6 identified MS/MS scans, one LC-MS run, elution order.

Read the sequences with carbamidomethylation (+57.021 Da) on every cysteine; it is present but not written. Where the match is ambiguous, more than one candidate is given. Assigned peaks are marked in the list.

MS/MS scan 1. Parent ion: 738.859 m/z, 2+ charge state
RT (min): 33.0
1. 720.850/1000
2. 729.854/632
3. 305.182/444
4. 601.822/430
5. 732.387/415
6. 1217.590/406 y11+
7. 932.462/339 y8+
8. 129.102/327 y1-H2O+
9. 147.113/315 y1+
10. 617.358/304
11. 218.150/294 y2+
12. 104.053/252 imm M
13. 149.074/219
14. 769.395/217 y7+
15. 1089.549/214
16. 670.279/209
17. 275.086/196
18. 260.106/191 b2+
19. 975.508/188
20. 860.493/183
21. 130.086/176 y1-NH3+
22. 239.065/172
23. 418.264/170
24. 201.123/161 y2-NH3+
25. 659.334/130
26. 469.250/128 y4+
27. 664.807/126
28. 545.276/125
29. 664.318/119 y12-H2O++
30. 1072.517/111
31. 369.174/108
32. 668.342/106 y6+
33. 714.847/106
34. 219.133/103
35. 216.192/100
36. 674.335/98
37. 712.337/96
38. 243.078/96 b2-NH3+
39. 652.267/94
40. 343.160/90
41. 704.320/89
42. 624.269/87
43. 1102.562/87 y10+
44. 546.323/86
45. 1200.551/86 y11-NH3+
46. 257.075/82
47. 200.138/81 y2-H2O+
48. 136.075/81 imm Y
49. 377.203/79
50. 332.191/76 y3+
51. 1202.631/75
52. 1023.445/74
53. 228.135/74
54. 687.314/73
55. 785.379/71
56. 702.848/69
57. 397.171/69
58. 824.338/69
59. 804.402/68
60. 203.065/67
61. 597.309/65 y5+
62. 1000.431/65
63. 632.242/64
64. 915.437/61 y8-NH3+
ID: MQN[Deamidated]GIYTAQHNAK
Estimated probability: 0.85
Chemical formula: C62H97N19O21S
Measured neutral mass: 1475.703 Da

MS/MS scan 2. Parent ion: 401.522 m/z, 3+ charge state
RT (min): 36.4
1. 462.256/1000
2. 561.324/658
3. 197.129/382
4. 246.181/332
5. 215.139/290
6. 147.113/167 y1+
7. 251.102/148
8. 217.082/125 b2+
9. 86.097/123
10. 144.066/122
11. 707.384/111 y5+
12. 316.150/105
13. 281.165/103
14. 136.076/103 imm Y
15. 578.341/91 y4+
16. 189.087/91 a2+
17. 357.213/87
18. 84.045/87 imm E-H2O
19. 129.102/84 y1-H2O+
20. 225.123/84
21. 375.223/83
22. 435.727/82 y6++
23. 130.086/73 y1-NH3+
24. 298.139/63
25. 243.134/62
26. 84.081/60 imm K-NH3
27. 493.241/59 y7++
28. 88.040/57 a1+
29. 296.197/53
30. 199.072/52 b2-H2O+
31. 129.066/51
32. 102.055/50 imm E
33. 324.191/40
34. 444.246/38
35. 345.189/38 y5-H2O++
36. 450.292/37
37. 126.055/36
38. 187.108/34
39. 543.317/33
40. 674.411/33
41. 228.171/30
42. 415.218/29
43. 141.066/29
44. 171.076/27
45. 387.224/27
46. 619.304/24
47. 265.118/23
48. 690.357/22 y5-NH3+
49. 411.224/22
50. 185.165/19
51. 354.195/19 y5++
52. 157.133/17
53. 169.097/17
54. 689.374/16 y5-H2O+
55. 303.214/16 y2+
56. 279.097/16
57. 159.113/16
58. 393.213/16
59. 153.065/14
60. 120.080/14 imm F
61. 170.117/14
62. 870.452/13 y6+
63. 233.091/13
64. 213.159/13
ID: DTDYEQFRK picked at isotope +1
Estimated probability: 0.99
Chemical formula: C52H76N14O19
Measured neutral mass: 1201.544 Da (M+1 peak)

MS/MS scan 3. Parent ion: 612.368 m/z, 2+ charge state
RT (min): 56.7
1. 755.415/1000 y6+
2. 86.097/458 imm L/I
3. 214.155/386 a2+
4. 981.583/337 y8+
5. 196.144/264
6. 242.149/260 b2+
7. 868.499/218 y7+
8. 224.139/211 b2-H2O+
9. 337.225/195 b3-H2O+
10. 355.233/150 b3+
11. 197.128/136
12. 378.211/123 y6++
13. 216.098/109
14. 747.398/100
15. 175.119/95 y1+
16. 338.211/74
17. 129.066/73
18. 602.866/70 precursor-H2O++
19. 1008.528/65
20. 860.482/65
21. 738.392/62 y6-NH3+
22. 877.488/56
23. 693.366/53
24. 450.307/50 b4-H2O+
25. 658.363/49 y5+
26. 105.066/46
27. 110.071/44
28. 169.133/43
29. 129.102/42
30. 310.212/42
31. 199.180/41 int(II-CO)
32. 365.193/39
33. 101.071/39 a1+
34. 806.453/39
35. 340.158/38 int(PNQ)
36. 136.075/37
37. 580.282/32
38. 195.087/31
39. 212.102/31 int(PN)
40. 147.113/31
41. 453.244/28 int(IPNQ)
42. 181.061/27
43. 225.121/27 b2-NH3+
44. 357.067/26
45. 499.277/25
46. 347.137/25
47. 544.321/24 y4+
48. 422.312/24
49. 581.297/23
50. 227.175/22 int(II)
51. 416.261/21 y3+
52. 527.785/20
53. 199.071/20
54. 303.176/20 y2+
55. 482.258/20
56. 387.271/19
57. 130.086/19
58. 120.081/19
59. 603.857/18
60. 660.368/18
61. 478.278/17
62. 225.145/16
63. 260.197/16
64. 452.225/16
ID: QIIIPNQLQR picked at isotope +1
Estimated probability: 0.99
Chemical formula: C54H95N17O15
Measured neutral mass: 1222.721 Da (M+1 peak)

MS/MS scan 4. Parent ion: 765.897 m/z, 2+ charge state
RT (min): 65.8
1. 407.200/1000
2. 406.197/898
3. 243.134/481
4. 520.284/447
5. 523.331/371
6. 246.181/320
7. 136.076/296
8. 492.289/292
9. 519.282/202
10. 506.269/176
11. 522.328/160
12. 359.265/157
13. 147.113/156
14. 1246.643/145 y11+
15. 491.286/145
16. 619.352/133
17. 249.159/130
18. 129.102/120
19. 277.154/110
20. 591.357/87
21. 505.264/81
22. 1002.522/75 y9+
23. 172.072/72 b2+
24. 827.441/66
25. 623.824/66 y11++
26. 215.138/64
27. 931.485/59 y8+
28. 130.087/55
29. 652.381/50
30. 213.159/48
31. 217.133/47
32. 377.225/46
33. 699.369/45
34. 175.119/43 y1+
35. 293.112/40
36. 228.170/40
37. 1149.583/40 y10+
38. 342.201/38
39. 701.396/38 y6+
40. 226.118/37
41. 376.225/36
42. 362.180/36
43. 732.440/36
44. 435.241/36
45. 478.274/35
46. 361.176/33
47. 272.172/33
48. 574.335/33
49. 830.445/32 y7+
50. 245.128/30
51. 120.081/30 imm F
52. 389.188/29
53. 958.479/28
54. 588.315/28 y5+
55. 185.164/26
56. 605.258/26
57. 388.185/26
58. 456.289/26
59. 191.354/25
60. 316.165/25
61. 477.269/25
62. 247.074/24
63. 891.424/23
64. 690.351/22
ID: GNIPFATELTNPTR
Estimated probability: 0.90
Chemical formula: C67H107N19O22
Measured neutral mass: 1529.779 Da

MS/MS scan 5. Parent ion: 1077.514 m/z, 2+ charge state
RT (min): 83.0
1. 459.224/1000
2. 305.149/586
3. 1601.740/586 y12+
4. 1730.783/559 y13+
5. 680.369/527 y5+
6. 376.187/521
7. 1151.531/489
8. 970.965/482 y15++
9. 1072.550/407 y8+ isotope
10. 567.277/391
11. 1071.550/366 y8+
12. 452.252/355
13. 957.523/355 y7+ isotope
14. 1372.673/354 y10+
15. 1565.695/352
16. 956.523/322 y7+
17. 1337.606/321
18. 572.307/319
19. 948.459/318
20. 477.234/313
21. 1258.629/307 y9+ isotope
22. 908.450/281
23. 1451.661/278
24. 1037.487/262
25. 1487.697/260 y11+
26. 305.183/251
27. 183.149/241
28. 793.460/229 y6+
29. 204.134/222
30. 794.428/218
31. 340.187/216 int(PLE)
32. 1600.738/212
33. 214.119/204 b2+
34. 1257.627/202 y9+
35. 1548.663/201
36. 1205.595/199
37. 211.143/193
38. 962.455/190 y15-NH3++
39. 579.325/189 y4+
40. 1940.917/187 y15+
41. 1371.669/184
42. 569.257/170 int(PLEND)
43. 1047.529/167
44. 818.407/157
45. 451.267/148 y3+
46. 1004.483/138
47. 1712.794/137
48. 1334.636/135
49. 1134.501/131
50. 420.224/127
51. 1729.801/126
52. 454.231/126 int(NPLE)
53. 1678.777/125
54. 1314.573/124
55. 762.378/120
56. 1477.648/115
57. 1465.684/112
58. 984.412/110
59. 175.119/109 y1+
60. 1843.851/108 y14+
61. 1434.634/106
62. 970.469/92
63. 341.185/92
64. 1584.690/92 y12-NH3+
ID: VNPLENDN[Deamidated]WDYLTQYIR
Estimated probability: 0.85
Competing matches: VNPLEN[Deamidated]DNWDYLTQYIR (0.10)
The peaks do not settle the modification site.
Chemical formula: C97H140N24O32
Measured neutral mass: 2153.013 Da

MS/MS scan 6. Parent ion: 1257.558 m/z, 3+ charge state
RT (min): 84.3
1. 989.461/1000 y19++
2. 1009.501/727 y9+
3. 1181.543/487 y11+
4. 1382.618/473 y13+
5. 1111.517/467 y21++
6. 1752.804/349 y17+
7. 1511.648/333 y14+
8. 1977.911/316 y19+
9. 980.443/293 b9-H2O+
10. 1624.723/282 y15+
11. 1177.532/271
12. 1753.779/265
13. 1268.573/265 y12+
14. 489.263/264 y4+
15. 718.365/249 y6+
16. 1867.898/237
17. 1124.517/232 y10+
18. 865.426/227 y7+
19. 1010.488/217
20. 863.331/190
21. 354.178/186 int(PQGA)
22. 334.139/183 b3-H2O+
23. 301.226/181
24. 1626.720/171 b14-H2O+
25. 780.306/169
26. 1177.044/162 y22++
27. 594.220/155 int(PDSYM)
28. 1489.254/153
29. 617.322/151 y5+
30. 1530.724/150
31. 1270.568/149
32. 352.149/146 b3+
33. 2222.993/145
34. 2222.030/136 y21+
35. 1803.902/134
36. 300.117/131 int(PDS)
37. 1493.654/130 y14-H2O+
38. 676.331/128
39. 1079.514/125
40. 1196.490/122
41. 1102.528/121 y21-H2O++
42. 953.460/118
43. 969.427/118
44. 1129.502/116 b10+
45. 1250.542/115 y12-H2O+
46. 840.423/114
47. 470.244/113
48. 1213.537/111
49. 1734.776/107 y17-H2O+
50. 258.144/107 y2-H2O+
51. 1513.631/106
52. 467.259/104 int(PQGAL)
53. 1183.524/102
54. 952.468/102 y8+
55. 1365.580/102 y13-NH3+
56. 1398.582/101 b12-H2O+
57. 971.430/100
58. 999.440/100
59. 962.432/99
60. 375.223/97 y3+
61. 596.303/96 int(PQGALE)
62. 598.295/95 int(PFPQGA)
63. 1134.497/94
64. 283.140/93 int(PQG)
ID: TYSIAPDSYMWTMPFPQGALENSGN[Deamidated]GSFTQNVEK picked at isotope +2
Estimated probability: 0.90
Chemical formula: C167H242N40O56S2
Measured neutral mass: 3769.652 Da (M+2 peak)

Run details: The biological material was derived from Segatella baroniae B14. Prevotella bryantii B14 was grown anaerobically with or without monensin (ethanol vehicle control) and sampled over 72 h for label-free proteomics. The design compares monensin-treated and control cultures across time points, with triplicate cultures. Sample conditions: strain: B14; material: cells; medium: M2-B. Protease: trypsin. Instrument: Q Exactive HF; fragmentation: HCD.